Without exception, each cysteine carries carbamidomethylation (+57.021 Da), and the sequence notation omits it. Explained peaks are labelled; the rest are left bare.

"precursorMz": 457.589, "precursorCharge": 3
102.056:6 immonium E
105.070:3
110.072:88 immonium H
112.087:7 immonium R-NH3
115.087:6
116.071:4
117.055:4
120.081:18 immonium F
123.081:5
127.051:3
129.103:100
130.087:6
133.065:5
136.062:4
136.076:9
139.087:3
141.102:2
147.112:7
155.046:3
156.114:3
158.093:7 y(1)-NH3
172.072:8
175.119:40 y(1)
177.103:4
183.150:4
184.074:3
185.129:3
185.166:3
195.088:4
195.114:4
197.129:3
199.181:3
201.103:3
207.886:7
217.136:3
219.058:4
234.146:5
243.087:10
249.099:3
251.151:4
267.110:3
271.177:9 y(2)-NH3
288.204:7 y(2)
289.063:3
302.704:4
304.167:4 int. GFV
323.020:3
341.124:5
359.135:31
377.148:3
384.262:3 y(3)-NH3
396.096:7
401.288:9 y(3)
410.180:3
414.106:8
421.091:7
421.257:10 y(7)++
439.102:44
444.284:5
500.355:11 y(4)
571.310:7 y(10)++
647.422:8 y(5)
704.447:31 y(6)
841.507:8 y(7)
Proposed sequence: TKGNEHGFVILR
Confidence in the match: confident, 99%
Chemical formula: C61H99N19O17
Calculated monoisotopic mass: 1369.7466 Da
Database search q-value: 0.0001
Organism: Neurospora crassa
Observed mass: 1369.745 Da

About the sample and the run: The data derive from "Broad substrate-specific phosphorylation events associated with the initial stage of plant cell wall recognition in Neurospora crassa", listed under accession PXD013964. In terms of species, the sample is from Neurospora crassa. The digest was prepared with trypsin. Measured on Q Exactive.